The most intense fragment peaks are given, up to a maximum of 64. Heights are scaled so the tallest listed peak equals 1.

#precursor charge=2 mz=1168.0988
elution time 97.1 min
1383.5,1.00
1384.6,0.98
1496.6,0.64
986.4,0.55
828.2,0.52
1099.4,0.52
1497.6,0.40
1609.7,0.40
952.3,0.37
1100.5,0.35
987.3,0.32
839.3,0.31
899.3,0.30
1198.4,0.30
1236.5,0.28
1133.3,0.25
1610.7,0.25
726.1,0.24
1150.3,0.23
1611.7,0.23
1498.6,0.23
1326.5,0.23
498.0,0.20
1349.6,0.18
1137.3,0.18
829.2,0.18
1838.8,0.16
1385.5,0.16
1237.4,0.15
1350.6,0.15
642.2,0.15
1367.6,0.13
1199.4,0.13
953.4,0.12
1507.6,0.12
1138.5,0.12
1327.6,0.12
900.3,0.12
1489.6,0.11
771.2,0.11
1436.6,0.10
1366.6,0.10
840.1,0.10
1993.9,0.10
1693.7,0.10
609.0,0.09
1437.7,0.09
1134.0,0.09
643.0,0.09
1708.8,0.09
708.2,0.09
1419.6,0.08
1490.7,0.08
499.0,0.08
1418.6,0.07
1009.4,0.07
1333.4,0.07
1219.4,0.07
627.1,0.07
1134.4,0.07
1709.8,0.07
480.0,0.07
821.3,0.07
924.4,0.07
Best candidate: PGEVDEVILGQVLSAGEGQNPAR - 0.99
Formula: C99H163N29O36; Precursor error: +0.6 ppm
Identified fragments:
1383.5,1.00 <y14>
1384.6,0.98 <y14 isotope>
1496.6,0.64 <y15>
986.4,0.55 <y10>
828.2,0.52 <y8>
1099.4,0.52 <y11>
1497.6,0.40 <y15 isotope>
1609.7,0.40 <y16>
952.3,0.37 <b9>
1100.5,0.35 <y11 isotope>
987.3,0.32 <y10 isotope>
839.3,0.31 <b8>
899.3,0.30 <y9>
1198.4,0.30 <y12>
1236.5,0.28 <b12>
1133.3,0.25 <none>
1610.7,0.25 <y16 isotope>
726.1,0.24 <b7>
1150.3,0.23 <none>
1611.7,0.23 <none>
1498.6,0.23 <none>
1326.5,0.23 <y13>
498.0,0.20 <b5>
1349.6,0.18 <b13>
1137.3,0.18 <b11>
829.2,0.18 <y8 isotope>
1838.8,0.16 <none>
1385.5,0.16 <none>
1237.4,0.15 <b12 isotope>
1350.6,0.15 <b13 isotope>
642.2,0.15 <y6>
1367.6,0.13 <none>
1199.4,0.13 <y12 isotope>
953.4,0.12 <b9 isotope>
1507.6,0.12 <b15>
1138.5,0.12 <b11 isotope>
1327.6,0.12 <y13 isotope>
900.3,0.12 <y9 isotope>
1489.6,0.11 <b15-H2O>
771.2,0.11 <y7>
1436.6,0.10 <b14>
1366.6,0.10 <y14-NH3>
840.1,0.10 <b8 isotope>
1993.9,0.10 <none>
1693.7,0.10 <b17>
609.0,0.09 <b6-H2O>
1437.7,0.09 <b14 isotope>
1134.0,0.09 <none>
643.0,0.09 <none>
1708.8,0.09 <y17>
708.2,0.09 <b7-H2O>
1419.6,0.08 <b14-NH3>
1490.7,0.08 <none>
499.0,0.08 <b5 isotope>
1418.6,0.07 <b14-H2O>
1009.4,0.07 <b10>
1333.4,0.07 <none>
1219.4,0.07 <b12-NH3>
627.1,0.07 <b6>
1134.4,0.07 <none>
1709.8,0.07 <y17 isotope>
480.0,0.07 <b5-H2O>
821.3,0.07 <b8-H2O>
924.4,0.07 <a9>

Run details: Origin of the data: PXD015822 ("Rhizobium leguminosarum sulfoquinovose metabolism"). Source organism: Rhizobium cf. leguminosarum. Sample details: material: whole cell lysate; treatment: sulfoquinovose. Peptides were produced with trypsin as the protease. Mass spectrometer: LTQ Orbitrap Elite. Fragmentation method: CID. Fragment tolerance: 0.5 m/z.